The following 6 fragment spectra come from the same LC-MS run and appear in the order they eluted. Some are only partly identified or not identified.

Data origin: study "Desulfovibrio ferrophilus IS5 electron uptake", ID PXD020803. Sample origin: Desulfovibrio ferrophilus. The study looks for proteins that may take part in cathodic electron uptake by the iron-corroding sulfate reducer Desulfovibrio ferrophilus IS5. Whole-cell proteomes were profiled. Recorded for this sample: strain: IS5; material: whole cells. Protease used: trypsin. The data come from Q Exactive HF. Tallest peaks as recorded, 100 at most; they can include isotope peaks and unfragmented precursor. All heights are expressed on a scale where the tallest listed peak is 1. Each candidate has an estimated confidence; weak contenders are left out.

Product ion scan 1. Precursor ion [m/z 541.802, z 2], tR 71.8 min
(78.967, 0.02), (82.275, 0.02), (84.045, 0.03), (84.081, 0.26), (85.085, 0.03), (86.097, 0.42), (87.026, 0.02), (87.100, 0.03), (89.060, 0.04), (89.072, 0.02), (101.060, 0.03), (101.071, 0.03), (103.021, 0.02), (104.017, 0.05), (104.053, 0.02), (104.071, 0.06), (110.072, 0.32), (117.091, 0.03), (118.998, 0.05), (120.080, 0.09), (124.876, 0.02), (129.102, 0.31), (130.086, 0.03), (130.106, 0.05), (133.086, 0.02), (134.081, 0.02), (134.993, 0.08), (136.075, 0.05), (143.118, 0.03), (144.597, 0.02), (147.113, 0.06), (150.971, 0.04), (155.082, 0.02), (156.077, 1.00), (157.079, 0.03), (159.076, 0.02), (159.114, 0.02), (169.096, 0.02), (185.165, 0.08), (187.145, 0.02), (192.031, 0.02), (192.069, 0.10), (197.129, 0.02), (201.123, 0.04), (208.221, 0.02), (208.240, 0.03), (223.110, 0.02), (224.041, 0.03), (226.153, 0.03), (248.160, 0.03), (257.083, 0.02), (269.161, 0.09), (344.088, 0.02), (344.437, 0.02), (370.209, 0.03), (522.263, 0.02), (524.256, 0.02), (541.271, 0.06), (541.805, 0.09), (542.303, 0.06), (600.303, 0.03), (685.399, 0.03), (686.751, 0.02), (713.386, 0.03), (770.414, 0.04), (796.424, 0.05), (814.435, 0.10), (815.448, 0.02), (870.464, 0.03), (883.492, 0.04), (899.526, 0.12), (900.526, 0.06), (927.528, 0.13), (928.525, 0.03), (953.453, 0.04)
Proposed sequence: ADRSGIITLH (prob. 40%)
Annotated peaks: 156.08 -> y1, 86.10 -> immonium L/I, 110.07 -> immonium H, 927.53 -> b9, 899.53 -> a9, 814.44 -> b8, 269.16 -> y2, 541.81 -> parent++, 542.30 -> parent++ isotope, 900.53 -> a9 isotope, 796.42 -> b8-H2O, 370.21 -> y3, 713.39 -> b7, 685.40 -> a7, 87.10 -> immonium L/I isotope, 600.30 -> b6, 928.53 -> b9 isotope, 157.08 -> y1 isotope, 159.08 -> a2

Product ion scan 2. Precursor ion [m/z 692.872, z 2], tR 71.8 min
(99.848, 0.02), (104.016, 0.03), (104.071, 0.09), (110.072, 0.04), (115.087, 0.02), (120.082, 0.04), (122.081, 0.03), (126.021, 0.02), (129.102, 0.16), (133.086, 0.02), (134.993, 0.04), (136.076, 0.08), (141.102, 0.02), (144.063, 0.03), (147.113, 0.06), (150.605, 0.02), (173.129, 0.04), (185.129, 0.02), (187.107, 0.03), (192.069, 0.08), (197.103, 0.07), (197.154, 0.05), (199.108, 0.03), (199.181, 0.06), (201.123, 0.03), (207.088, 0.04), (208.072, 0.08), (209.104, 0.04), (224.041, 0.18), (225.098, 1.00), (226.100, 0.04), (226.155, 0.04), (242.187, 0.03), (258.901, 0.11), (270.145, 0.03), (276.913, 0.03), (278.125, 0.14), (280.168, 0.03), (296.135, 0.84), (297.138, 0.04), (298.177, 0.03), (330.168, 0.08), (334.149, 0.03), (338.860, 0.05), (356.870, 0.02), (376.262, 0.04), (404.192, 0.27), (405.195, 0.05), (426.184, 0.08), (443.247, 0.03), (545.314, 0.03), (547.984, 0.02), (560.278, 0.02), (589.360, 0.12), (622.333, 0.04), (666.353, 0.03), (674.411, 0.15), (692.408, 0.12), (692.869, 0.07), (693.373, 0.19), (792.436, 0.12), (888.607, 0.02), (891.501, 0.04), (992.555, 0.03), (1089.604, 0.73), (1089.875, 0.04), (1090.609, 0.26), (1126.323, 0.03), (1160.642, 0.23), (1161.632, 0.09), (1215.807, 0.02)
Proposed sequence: SHAPTVVAGRYGLG (prob. 90%)
Explained intensity: 58%
Backbone bonds with an ion: 6 of 13
From protein: Pyruvate:ferredoxin oxidoreductase (DFE_3289, A0A2Z6B3I9)
Order not shown by the fragments: S1-H2, V7-A8, G9-G14
Annotated peaks: 225.10 -> b2, 296.14 -> b3, 1089.60 -> y11, 1090.61 -> y11 isotope, 1160.64 -> y12, 278.13 -> b3-H2O, 792.44 -> y8, 136.08 -> immonium Y, 692.87 -> parent++, 197.10 -> a2, 226.10 -> b2 isotope, 110.07 -> immonium H, 891.50 -> y9, 622.33 -> y6, 207.09 -> b2-H2O, 297.14 -> b3 isotope, 173.13 -> TV-CO internal, 209.10 -> HA internal, 199.11 -> PT internal, 270.15 -> APT internal, 201.12 -> TV internal, 992.56 -> y10, 298.18 -> PTV internal

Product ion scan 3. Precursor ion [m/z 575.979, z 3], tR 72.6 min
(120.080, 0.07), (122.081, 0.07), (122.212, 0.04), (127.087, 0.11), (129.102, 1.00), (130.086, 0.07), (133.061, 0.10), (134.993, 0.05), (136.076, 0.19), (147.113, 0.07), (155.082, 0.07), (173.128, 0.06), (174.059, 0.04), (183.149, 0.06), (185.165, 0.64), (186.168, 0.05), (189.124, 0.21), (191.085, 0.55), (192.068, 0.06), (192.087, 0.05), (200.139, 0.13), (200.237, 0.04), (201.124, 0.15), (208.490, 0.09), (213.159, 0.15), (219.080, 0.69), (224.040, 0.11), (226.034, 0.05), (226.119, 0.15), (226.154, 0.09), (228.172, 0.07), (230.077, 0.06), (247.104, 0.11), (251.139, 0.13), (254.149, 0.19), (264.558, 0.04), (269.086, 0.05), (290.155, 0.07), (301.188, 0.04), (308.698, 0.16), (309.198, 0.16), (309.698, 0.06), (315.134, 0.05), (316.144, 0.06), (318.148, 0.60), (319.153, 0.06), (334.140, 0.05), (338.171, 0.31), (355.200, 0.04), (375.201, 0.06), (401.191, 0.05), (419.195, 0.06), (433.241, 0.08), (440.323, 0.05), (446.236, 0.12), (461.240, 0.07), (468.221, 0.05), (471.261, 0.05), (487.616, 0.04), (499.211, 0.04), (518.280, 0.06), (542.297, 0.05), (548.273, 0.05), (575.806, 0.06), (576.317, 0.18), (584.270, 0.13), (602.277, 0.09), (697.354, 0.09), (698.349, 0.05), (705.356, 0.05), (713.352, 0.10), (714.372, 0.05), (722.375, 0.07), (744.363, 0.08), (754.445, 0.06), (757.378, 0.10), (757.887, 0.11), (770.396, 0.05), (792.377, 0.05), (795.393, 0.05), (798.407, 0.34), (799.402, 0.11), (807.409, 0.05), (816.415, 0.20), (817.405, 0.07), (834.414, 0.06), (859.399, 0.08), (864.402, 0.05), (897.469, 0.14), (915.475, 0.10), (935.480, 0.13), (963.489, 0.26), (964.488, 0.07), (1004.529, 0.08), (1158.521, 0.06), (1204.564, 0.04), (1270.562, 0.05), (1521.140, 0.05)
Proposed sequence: LVKVQDAIDYIAKNN and a sodium ion in place of a proton (+21.982 Da), position not fixed by the fragments (prob. 90%)
From protein: Acyl carrier protein (acpP, A0A2Z6B0G4)
Annotated peaks: 185.17 -> a2, 798.41 -> y14-NH3++, 136.08 -> immonium Y, 213.16 -> b2, 446.24 -> y4, 247.10 -> y2, 757.38 -> y13++, 133.06 -> y1, 859.40 -> y7, 1004.53 -> b9, 722.38 -> y6, 754.45 -> b7, 230.08 -> y2-NH3, 1158.52 -> y10, 375.20 -> y3, 186.17 -> a2 isotope, 542.30 -> y5-NH3, 705.36 -> y6-NH3, 440.32 -> b4

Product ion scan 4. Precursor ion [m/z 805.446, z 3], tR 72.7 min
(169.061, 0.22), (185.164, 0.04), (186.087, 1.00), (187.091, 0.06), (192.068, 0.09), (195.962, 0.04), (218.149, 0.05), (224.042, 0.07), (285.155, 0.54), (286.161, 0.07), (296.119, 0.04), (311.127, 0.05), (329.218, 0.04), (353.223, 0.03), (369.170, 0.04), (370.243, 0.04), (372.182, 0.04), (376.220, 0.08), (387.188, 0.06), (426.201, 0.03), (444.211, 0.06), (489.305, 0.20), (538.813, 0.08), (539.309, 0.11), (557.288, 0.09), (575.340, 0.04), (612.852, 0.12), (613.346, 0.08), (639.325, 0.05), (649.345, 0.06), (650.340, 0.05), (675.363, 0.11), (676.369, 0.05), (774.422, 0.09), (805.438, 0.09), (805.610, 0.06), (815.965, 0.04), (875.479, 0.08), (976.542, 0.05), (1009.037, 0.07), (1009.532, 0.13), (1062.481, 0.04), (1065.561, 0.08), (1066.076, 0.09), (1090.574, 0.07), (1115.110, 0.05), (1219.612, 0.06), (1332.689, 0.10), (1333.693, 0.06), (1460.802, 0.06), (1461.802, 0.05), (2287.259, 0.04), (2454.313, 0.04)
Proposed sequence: GQVISADLGIKLENTTVADLGTAK (prob. 99%)
Explained intensity: 68%
Backbone bonds with an ion: 15 of 23
From protein: Chaperonin GroEL (groEL, A0A2Z6B343)
Order not shown by the fragments: G1-Q2, S5-L8, G9-I10, A18-D19, G21-T22, A23-K24
Annotated peaks: 186.09 -> b2, 285.16 -> b3, 169.06 -> b2-NH3, 489.31 -> y5, 1009.53 -> y20++ isotope, 675.36 -> y7, 1332.69 -> y13, 805.44 -> parent+++, 774.42 -> y8, 376.22 -> y4, 875.48 -> y9, 286.16 -> b3 isotope, 1009.04 -> y20++, 1090.57 -> y11, 1460.80 -> y14, 1219.61 -> y12, 187.09 -> b2 isotope, 1333.69 -> y13 isotope, 387.19 -> ISAD internal, 976.54 -> y10, 676.37 -> y7 isotope, 1115.11 -> y22++, 218.15 -> y2, 1461.80 -> y14 isotope, 815.97 -> y16++

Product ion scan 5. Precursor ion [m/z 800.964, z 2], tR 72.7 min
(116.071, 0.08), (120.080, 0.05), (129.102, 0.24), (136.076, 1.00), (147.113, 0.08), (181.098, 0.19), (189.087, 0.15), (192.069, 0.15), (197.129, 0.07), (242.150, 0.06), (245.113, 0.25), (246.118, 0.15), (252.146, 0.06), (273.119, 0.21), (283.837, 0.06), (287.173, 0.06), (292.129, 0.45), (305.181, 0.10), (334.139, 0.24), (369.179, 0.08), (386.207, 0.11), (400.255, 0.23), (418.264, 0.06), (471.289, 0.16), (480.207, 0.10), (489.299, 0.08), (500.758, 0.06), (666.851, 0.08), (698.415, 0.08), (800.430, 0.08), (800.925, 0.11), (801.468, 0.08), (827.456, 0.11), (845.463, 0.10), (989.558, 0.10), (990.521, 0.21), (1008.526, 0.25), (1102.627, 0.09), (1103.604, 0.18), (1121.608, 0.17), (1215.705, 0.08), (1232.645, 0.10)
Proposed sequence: SNAIIIGFNVRPTAK (prob. 90%)
Explained intensity: 17%
Backbone bonds with an ion: 5 of 14
From protein: Translation initiation factor IF-2 (infB, A0A2Z6AXI5)
Order not shown by the fragments: S1-A3, G7-A14
Annotated peaks: 129.10 -> y1-H2O, 273.12 -> b3, 386.21 -> b4, 989.56 -> y9, 1102.63 -> y10, 147.11 -> y1, 369.18 -> b4-NH3, 1215.71 -> y11, 120.08 -> immonium F

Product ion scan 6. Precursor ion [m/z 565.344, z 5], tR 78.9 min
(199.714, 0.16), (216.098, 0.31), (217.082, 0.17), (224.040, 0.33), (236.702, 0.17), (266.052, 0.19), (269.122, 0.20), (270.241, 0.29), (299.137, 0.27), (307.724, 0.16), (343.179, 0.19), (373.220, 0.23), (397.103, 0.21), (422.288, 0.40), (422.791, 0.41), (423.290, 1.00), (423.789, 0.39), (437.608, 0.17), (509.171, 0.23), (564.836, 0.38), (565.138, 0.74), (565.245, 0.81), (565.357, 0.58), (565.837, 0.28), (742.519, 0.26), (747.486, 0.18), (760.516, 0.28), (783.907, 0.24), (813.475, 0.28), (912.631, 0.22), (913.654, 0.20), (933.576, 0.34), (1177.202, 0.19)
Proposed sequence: SAGATGWVVKPFKPEQLLAVVKKVLR via the M+1 peak (prob. 50%)
Annotated peaks: 565.14 -> parent^5, 216.10 -> b3, 742.52 -> y6, 912.63 -> y8, 269.12 -> b4-H2O